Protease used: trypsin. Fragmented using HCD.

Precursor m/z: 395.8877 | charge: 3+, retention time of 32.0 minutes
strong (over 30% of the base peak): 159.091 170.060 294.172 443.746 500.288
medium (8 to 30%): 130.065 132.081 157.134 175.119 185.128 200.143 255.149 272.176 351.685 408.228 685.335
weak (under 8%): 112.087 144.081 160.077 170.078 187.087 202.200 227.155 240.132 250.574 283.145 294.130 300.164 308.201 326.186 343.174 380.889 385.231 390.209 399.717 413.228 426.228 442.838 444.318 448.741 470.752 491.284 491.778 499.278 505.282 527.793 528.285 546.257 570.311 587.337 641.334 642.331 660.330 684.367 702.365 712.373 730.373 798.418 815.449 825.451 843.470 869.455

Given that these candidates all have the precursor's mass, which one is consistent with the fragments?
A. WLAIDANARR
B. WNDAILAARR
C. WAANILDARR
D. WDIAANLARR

Selected: A, WLAIDANARR. For the b and y ions, the match counts are 9 for A, 2 for B, 2 for C and 2 for D.

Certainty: 99%
Peak annotations: {"imm R-NH3": 112.09, "int LA-CO": 157.13, "imm W": 159.09, "y1": 175.12, "int LA": 185.13, "a2": 272.18, "y5++": 294.17, "y6-NH3++": 343.17, "y6++": 351.69, "y3-NH3": 385.23, "p-NH3+++": 390.21, "y7-NH3++": 399.72, "y7++": 408.23, "int ANAR": 413.23, "y8++": 443.75, "y9-H2O++": 491.28, "y9-NH3++": 491.78, "y4-NH3": 499.28, "y9++": 500.29, "y5-NH3": 570.31, "y5": 587.34, "y6-NH3": 685.34, "y6": 702.37, "y7-NH3": 798.42, "y7": 815.45, "y8-NH3": 869.46}